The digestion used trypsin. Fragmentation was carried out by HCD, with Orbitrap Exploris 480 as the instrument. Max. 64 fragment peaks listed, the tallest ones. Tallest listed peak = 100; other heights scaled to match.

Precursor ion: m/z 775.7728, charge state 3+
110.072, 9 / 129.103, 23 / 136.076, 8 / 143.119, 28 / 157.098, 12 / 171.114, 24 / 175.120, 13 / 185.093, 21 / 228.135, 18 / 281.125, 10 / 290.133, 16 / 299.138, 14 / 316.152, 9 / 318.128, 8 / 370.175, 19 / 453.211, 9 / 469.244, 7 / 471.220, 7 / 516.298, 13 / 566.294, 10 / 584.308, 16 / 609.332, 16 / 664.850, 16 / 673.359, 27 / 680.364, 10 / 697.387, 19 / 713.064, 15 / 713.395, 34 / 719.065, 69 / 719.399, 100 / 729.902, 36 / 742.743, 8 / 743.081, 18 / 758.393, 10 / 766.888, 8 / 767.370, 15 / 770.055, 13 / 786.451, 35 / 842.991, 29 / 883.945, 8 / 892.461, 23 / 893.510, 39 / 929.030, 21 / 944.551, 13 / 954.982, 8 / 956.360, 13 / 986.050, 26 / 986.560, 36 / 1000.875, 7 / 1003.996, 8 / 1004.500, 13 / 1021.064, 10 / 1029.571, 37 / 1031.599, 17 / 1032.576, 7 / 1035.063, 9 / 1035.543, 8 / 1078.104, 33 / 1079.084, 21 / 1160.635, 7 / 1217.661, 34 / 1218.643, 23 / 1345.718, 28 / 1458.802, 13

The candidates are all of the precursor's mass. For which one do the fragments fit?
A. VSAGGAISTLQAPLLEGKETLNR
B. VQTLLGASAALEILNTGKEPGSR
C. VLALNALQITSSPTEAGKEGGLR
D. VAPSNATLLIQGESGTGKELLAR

D
Matched b and y fragment ions: 1 for A, 4 for B, 1 for C and 20 for D.

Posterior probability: 0.99
What each peak is:
143.119: a2
157.098: int PS-28
171.114: b2
175.120: y1
185.093: int PS
281.125: int PSN-18
299.138: int PSN
370.175: int APSN
469.244: b5
471.220: int PSNAT
516.298: y10^2
584.308: int PSNATL
609.332: y12^2
664.850: y13-17^2
673.359: y13^2
719.065: y21^3
719.399: y21^3 M+1
729.902: y14^2
742.743: y22^3
743.081: y22^3 M+1
786.451: y15^2
842.991: y16^2
893.510: y17^2
929.030: y18^2
944.551: y9
986.050: y19^2
986.560: y19^2 M+1
1021.064: y20-17^2
1029.571: y20^2
1031.599: y10
1078.104: y21^2
1160.635: y11
1217.661: y12
1345.718: y13
1458.802: y14